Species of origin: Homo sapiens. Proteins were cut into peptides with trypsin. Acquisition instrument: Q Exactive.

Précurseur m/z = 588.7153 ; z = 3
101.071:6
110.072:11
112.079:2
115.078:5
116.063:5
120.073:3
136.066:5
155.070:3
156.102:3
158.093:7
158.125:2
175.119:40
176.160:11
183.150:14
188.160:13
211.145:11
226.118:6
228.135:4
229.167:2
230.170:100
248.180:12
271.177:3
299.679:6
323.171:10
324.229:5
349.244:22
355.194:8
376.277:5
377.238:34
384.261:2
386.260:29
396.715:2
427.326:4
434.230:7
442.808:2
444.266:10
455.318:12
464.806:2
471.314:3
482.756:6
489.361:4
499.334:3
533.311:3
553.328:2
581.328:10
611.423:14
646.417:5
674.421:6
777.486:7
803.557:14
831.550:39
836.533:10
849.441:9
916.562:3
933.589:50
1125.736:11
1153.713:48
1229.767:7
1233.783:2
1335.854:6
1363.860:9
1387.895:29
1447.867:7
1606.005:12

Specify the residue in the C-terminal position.
The residue is arginine (R).

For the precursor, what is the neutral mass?
The m/z less the proton mass (1.00728), all multiplied by 3, is 1763.124 Da.

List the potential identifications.
#1 (tmt)-FPK(tmt)PPQPIILR - firm, 99%

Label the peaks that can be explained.
230.170: whole tag, 933.589: y8, 1153.713: b6, 175.119: y1, 831.550: b3, 377.238: b1, 1387.895: y10, 349.244: a1, 803.557: a3, 183.150: internal PI-CO, 611.423: y5, 455.318: internal PK(tmt), 211.145: internal PI, 323.171: internal PPQ, 836.533: y7, 1363.860: b8, 777.486: internal PK(tmt)PPQ, 158.093: y1-NH3, 101.071: immonium Q, 1335.854: a8, 226.118: internal PQ, 324.229: internal PII, 427.326: internal PK(tmt)-CO, 271.177: y2-NH3, 533.311: internal PPQPI, 916.562: y8-NH3, 464.806: b4++, 384.261: y3-NH3

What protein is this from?
Laminin subunit alpha-5 (LAMA5, O15230), residues 1225 to 1235.

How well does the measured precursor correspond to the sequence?
That is an error of +0.8 ppm, since the calculated m/z is 588.7149.